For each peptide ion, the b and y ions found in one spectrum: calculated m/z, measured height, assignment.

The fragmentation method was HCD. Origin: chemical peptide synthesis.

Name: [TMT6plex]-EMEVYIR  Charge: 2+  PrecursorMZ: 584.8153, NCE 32
175.119 | 100 = y1
288.203 | 6 = y2
359.213 | 23 = b1
451.266 | 5 = y3
490.253 | 8 = b2
550.335 | 32 = y4
619.296 | 51 = b3
679.377 | 6 = y5
718.364 | 58 = b4
810.418 | 20 = y6
881.428 | 56 = b5
994.512 | 20 = b6

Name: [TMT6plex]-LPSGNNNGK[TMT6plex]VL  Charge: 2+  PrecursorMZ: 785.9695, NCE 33
343.254 | 100 = b1
614.846 | 30 = y10++
670.888 | 30 = b9++
720.422 | 30 = b10++
1228.685 | 80 = y10

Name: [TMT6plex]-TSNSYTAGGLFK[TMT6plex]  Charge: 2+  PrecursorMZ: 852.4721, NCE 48
331.218 | 96 = b1
376.276 | 100 = y1
418.250 | 78 = b2
523.344 | 65 = y2
532.293 | 94 = b3
619.325 | 96 = b4
636.428 | 13 = y3
693.450 | 17 = y4
750.471 | 27 = y5
782.388 | 42 = b5
821.508 | 15 = y6
883.436 | 30 = b6
922.556 | 6 = y7
954.473 | 13 = b7
1011.494 | 14 = b8
1068.516 | 13 = b9